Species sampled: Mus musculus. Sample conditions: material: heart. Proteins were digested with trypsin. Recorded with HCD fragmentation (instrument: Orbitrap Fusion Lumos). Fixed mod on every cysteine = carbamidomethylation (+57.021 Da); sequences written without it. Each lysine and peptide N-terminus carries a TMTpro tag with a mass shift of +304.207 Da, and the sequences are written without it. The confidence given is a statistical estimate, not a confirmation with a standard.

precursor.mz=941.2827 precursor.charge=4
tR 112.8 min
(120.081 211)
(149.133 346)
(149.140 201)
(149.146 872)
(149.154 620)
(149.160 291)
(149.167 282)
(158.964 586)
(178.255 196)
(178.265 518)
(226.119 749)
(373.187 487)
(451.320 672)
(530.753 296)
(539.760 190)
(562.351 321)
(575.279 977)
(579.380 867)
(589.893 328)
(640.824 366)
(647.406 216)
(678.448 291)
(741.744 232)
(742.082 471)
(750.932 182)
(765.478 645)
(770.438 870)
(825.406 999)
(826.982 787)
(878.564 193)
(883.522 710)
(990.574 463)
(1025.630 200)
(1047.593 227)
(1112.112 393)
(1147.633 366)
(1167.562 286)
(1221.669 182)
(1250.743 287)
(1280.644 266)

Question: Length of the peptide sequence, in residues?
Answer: 26 amino acid residues.

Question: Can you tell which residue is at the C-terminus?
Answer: Lysine (K).

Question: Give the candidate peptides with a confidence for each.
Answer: AGLSLKDMDLIDVNEAFAPQFLSVQK (firm, 99%)

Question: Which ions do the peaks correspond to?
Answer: 451.320 y(1), 579.380 y(2), 678.448 y(3), 765.478 y(4), 878.564 y(5), 1025.630 y(6), 1250.743 y(8), 589.893 b(6)^2, 647.406 b(7)^2, 770.438 b(9)^2, 826.982 b(10)^2, 883.522 b(11)^2, 990.574 b(13)^2, 1047.593 b(14)^2, 1112.112 b(15)^2, 1147.633 b(16)^2, 562.351 y(2)-17, 226.119 internal-PQ, 373.187 internal-PQF, 120.081 imm. F

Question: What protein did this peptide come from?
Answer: 3-ketoacyl-CoA thiolase, mitochondrial (Acaa2, Q8BWT1), residues 307 to 332.

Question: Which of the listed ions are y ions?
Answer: y1, y2, y3, y4, y5, y6 and y8.

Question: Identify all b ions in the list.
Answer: b6, b7, b9, b10, b11, b13, b14, b15 and b16.

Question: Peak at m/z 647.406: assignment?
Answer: The peak at m/z 647.406 comes from b(7)^2, that is, the first 7 residues (AGLSLKD), charge 2+.